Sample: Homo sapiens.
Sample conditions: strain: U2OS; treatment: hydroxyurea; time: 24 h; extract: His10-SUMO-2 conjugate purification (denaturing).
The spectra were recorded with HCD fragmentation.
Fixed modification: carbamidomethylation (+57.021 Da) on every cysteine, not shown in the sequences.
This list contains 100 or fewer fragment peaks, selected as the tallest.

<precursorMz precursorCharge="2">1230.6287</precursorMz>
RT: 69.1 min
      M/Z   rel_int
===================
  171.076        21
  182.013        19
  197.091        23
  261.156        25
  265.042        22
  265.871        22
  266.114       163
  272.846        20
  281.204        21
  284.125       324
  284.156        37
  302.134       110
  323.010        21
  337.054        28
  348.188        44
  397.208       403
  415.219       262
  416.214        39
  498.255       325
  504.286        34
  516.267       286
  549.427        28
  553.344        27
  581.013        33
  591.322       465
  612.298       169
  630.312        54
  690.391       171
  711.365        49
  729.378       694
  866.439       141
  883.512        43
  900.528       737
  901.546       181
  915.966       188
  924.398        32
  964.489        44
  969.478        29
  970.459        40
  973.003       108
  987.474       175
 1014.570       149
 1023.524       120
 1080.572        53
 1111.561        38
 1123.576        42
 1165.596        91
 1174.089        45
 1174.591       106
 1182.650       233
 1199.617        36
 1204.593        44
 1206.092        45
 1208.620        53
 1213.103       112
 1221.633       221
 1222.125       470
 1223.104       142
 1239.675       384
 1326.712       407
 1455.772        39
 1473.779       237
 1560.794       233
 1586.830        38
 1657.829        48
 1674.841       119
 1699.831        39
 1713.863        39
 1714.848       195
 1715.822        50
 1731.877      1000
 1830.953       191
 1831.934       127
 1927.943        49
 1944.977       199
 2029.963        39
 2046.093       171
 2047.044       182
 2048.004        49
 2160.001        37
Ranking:
1. (+42.01)-ATSLTNVGNSFSGPANPLVSRSNK - 99%
PTMs: acetylation on the N-terminus
Chemical formula: C104H170N32O37
Precursor error: +1.0 ppm
Bond coverage: 20 of 23
Protein match: Zinc finger MYM-type protein 2 (ZMYM2, Q9UBW7)
Species: Homo sapiens
Observed mass: 2459.243 Da
Order not shown by the fragments: P14-A15, P17-L18, N23-K24
Explained peaks: b2-H2O 197.091; y2 261.156; b3-H2O 284.125; b3 302.134; y3 348.188; b4-H2O 397.208; b4 415.219; internal SLTN 416.214; b5-H2O 498.255; y4 504.286; b5 516.267; internal PLVSR 553.344; y5 591.322; b6-H2O 612.298; b6 630.312; y6 690.391; b7-H2O 711.365; b7 729.378; y17^2 866.439; y8-NH3 883.512; y8 900.528; y18^2 915.966; y19-NH3^2 964.489; b10-H2O 969.478; b10-NH3 970.459; y19^2 973.003; b10 987.474; y9 1014.570; y20^2 1023.524; y22^2 1123.576; y23-NH3^2 1165.596; y23^2 1174.089; y23^2 13C 1174.591; y11 1182.650; precursor-H2O^2 1221.633; precursor-NH3^2 1222.125; y12 1239.675; y13 1326.712; y14-H2O 1455.772; y14 1473.779; y15 1560.794; y16-NH3 1657.829; y16 1674.841; y17-H2O 1713.863; y17-NH3 1714.848; y17 1731.877; y18 1830.953; y19-NH3 1927.943; y19 1944.977